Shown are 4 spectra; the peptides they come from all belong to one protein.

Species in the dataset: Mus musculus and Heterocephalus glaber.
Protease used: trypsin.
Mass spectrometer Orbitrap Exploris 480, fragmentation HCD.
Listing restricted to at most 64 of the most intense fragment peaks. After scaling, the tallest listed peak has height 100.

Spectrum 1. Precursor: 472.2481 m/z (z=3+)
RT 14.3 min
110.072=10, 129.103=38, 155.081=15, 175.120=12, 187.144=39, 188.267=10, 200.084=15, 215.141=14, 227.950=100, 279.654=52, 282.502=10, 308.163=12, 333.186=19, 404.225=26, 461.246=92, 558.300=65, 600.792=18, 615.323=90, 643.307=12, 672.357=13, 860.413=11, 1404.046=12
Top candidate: TLKEEAQGPGAASR - confident
Explained peaks: internal-GP at 155.081; y1 at 175.120; a2 at 187.144; b2 at 215.141; y6++ at 279.654; y7++ at 308.163; y3 at 333.186; y4 at 404.225; y5 at 461.246; y6 at 558.300; y12++ at 600.792; y7 at 615.323; b6 at 672.357

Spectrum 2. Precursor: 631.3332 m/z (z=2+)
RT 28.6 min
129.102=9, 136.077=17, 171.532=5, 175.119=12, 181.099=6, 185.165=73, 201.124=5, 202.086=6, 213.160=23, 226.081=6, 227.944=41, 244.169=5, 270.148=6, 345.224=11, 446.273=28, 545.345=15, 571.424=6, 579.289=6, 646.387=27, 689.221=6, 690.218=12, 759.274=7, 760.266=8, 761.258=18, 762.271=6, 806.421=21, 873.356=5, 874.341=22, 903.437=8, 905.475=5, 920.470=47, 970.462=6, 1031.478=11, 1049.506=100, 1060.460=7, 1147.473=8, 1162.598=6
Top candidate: VIENC[Carbamidomethyl]TVTGIR - confident
Explained peaks: y1 at 175.119; a2 at 185.165; internal-TV at 201.124; b2 at 213.160; y3 at 345.224; y4 at 446.273; y5 at 545.345; y6 at 646.387; y7 at 806.421; y8-NH3 at 903.437; y8 at 920.470; y9-H2O at 1031.478; y9 at 1049.506; y10 at 1162.598

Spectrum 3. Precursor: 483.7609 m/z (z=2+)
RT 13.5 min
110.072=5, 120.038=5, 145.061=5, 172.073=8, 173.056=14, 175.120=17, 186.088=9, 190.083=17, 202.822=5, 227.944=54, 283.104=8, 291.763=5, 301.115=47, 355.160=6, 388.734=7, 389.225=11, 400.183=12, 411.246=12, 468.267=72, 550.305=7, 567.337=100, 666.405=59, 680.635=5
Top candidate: DGQVVGHVR - confident
Explained peaks: imm H at 110.072; a2 at 145.061; b2 at 173.056; y1 at 175.120; internal-GQ at 186.088; b3-H2O at 283.104; b3 at 301.115; y7-NH3++ at 389.225; b4 at 400.183; y3 at 411.246; y4 at 468.267; y5-NH3 at 550.305; y5 at 567.337; y6 at 666.405

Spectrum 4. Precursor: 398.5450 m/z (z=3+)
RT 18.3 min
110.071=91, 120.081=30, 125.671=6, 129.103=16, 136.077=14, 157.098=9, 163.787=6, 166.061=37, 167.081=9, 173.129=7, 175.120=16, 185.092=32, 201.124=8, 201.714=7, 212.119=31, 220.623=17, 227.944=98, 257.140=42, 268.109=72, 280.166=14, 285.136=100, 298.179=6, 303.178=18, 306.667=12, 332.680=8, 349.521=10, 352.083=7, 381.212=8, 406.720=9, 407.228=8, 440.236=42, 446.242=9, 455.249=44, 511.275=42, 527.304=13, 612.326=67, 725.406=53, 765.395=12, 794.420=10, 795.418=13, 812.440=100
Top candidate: FHPSLTAHQR - confident
Explained peaks: imm H at 110.071; imm F at 120.081; internal-PS-CO at 157.098; internal-PS-H2O at 167.081; internal-SL-CO at 173.129; y1 at 175.120; internal-PS at 185.092; internal-SL at 201.124; y3++ at 220.623; a2 at 257.140; internal-PSL-H2O at 280.166; b2 at 285.136; internal-PSL at 298.179; y2 at 303.178; y5++ at 306.667; y9+++ at 349.521; y7++ at 406.720; y3 at 440.236; y8-H2O++ at 446.242; y8++ at 455.249; y4 at 511.275; y5 at 612.326; y6 at 725.406; y7-H2O at 794.420; y7-NH3 at 795.418; y7 at 812.440

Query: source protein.
Sarcosine dehydrogenase, mitochondrial (SARDH, A0A0P6JXI3, Heterocephalus glaber).

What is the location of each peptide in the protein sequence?
TLKEEAQGPGAASR (45-58), VIENCTVTGIR (232-242), FHPSLTAHQR (446-455), DGQVVGHVR (846-854).

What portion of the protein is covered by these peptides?
They account for 44 of the protein's 919 residues (5%).